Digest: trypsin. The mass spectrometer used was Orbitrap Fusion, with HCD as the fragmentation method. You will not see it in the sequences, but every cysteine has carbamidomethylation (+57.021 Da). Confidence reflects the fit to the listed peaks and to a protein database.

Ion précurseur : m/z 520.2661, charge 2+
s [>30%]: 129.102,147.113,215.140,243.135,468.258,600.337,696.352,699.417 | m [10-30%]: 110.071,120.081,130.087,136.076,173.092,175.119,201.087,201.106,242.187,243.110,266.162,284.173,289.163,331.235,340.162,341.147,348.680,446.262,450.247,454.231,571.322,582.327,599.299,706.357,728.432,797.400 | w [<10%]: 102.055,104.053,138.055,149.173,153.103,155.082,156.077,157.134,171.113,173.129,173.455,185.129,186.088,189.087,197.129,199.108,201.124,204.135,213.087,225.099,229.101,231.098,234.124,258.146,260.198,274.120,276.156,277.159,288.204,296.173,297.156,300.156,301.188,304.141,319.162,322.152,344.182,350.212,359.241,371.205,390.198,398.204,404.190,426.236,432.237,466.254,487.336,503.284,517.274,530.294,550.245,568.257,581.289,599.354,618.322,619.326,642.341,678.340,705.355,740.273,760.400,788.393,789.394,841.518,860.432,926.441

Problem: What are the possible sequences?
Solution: LETPMPSHK (confidence 99%)

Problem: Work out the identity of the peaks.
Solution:
ion	m/z
Imm-E	102.055
Imm-M	104.053
Imm-H	110.071
y1-H2O	129.102
y1-NH3	130.087
y1	147.113
a2	215.140
b2	243.135
y2-H2O	266.162
y2	284.173
y5++	300.156
int PSH-H2O	304.141
int PSH	322.152
y6-NH3++	340.162
b3	344.182
y6++	348.680
y3	371.205
y7-H2O++	390.198
y4-H2O	450.247
y4	468.258
int PMPSH	550.245
y5-H2O	581.289
y5	599.299
y6-H2O	678.340
y6	696.352
y7	797.400
y8	926.441

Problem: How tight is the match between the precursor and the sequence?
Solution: The calculated m/z equals 520.2657; accordingly, the error equals +0.8 ppm.